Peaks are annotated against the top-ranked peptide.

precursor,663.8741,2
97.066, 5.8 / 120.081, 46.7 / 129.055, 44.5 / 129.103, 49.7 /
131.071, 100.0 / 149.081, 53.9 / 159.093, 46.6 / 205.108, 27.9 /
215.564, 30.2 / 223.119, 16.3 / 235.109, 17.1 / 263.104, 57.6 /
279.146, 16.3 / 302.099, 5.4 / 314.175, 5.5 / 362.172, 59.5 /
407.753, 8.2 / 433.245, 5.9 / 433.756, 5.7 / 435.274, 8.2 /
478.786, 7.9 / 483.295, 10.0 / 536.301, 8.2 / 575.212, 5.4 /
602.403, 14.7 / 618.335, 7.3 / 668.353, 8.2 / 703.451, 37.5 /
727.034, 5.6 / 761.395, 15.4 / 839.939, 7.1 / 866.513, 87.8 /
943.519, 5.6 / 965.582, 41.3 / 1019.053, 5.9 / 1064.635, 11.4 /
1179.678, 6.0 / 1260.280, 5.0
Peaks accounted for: y(7) = 866.513, b(3) = 362.172, b(2) = 263.104, Imm-F = 120.081, y(8) = 965.582, y(6) = 703.451, a(2) = 235.109, y(5) = 602.403, y(8)^2 = 483.295, y(10) = 1179.678, y(7)^2 = 433.756, internal DVV = 314.175
Top hit: FDVVYTSVLKR
Estimated probability: 99%
Modifications: none
Calculated monoisotopic mass: 1325.7343 Da
Mass error: -0.5 ppm
Backbone bonds with an ion: 6 of 10
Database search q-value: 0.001
Source protein: Phosphoglycerate mutase (PF3D7_1120100, Q8IIG6)
Protein positions: 52-62
Species: Plasmodium falciparum
Residues the ladder does not order: S7-R11

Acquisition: Biological source: Plasmodium falciparum 3D7. The proteins had been digested by trypsin. Measured on Q Exactive HF-X (HCD).